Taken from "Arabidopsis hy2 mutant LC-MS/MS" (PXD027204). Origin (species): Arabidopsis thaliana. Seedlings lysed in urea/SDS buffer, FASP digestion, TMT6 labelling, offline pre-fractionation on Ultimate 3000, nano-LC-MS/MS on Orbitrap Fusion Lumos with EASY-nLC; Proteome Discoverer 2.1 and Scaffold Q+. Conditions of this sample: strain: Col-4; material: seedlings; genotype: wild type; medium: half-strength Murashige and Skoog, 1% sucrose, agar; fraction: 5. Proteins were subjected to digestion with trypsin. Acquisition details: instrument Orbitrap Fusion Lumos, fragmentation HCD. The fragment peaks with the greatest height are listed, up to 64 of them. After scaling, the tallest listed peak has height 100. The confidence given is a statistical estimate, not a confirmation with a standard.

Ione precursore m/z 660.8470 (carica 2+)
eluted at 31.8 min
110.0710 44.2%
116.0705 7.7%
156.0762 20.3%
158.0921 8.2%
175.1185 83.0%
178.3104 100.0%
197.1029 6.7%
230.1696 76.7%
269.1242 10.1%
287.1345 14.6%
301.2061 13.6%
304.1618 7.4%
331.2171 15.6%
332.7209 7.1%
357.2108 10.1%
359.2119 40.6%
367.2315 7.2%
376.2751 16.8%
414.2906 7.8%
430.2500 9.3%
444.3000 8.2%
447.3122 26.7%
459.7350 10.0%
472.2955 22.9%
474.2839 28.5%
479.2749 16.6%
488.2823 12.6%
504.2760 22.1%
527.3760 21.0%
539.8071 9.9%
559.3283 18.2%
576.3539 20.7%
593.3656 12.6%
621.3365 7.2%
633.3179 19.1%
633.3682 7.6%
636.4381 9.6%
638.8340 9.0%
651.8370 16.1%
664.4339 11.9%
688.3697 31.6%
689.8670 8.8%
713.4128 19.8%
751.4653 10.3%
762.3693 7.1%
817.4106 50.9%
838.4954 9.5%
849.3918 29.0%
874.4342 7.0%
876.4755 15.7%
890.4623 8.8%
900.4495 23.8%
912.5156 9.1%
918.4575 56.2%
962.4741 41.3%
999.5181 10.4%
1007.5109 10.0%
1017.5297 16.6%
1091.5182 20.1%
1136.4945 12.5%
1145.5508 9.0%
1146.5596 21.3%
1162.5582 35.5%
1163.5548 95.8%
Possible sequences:
1) [+229.1629]-ELSEETVER (0.99)
PTMs: a TMT 6/10/11-plex tag on the N-terminus; Chemical formula: C52[13C]4H94N13[15N]O22; Monoisotopic mass: 1319.6772 Da; Precursor mass error: +1.7 ppm; Share of listed intensity explained: 47%; Bond coverage: 8 of 8; Order not fixed by the main ion series: none
Matched peaks:
mz,ion
158.0921,y1-NH3
175.1185,y1
230.1696,intact tag
287.1345,y2-NH3
304.1618,y2
331.2171,a1
359.2119,b1
444.3000,a2
472.2955,b2
504.2760,y4
559.3283,b3
633.3179,y5
651.8370,parent-H2O^2+
688.3697,b4
817.4106,b5
849.3918,y7
890.4623,a6
900.4495,b6-H2O
918.4575,b6
962.4741,y8
999.5181,b7-H2O
1017.5297,b7
1146.5596,b8
Likely interfering peptide: [+229.1629]-ALLHSSHMYHEAK[+229.1629] (3+, m/z 661.36): y1 376.2751, b2 414.2906, y2 447.3122, b3 527.3760, y3 576.3539, b4 664.4339, y4 713.4128, b5 751.4653, b6 838.4954, y5 876.4755, y6 1007.5109